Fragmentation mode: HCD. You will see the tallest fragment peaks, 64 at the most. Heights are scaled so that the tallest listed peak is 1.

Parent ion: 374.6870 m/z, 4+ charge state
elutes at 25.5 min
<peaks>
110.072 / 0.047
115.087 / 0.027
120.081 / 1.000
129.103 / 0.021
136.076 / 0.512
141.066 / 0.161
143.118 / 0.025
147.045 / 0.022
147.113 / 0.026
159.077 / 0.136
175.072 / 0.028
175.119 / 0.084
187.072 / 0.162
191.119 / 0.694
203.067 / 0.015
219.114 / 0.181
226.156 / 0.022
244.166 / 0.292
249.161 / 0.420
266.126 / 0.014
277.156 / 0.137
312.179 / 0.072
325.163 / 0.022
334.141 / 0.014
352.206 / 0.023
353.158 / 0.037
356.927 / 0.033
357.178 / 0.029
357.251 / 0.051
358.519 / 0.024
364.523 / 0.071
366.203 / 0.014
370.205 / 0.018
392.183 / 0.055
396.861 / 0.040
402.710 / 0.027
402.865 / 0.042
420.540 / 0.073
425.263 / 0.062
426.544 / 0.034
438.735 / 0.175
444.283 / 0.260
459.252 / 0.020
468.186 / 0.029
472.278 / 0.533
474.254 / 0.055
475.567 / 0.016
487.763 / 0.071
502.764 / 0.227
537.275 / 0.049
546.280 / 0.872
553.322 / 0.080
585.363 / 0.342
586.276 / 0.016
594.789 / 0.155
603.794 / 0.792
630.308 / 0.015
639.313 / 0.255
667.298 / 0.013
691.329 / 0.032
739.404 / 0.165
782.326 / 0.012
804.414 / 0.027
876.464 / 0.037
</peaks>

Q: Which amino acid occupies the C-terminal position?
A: Arginine (R).

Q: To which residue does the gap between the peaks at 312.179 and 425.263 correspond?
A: The difference is 113.084, which corresponds to leucine or isoleucine (L/I), residue mass 113.084.

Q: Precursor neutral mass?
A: 1494.719 Da, the result of (m/z minus 1.00728) times 4.

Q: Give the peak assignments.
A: 175.119 [y1 +R] | 312.179 [y2 +H] | 425.263 [y3 +L] | 553.322 [y4 +Q] | 739.404 [y5 +W] | 370.205 [y5++] | 876.464 [y6 +H] | 438.735 [y6++] | 474.254 [y7++ +A] | 502.764 [y8++ +G] | 546.280 [y9++ +S] | 364.523 [y9+++] | 603.794 [y10++ +D] | 402.865 [y10+++] | 639.313 [y11++ +A] | 426.544 [y11+++] | 475.567 [y12+++ +F] | 356.927 [y12++++] | 219.114 [b2 +AF] | 537.275 [y9-H2O++] | 594.789 [y10-H2O++] | 630.308 [y11-H2O++] | 191.119 [a2] | 159.077 [AD-CO internal] | 175.072 [DS-CO internal] | 187.072 [AD internal] | 203.067 [DS internal] | 266.126 [GAH internal] | 334.141 [FAD internal] | 353.158 [SGAH internal] | 110.072 [imm. H] | 120.081 [imm. F] | 357.178 [y12++++ isotope]

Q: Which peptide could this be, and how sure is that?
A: AFADSGAHWQLHR
Confidence: 99%